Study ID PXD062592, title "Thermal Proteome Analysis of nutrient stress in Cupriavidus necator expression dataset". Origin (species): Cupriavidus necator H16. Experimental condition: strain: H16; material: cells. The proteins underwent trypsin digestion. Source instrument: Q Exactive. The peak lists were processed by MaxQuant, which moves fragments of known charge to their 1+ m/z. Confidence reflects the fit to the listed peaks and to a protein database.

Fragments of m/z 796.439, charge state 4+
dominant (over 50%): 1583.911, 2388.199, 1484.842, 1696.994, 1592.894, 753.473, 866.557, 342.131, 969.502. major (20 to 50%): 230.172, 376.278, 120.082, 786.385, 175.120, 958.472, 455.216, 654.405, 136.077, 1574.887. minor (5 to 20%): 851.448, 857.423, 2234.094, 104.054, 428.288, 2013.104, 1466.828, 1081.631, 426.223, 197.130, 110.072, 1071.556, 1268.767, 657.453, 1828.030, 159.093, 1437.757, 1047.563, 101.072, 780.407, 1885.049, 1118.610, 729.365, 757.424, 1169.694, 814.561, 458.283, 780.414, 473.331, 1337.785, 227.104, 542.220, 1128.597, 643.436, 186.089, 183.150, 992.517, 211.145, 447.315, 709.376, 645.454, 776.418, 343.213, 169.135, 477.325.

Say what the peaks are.
- y1, 175.120
- y3, 343.213
- y7, 729.365
- y8, 786.385
- y9, 857.423
- y10, 958.472
- y11, 1071.556
- b4, 814.561
- b7, 1169.694
- b8, 1268.767
- b10, 1484.842
- b11, 1583.911
- b12, 1696.994
- b13, 1828.030
- b14, 1885.049
- b15, 2013.104
- b9-H2O, 1337.785
- b10-H2O, 1466.828
- internal-PEQ(deam)V, 455.216
- imm. Q, 101.072
- imm. M, 104.054
- intact tag, 230.172

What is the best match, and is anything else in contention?
(tmt)-AGVK(tmt)PEQ(deam)VSEVIMGQVLTAGSGQNPAR [90%]

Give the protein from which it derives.
Acetyl-CoA acetyltransferase (phaA, P14611), residues 41 to 67.

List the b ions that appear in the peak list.
b4, b7, b8, b10, b11, b12, b13, b14 and b15.

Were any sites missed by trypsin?
None.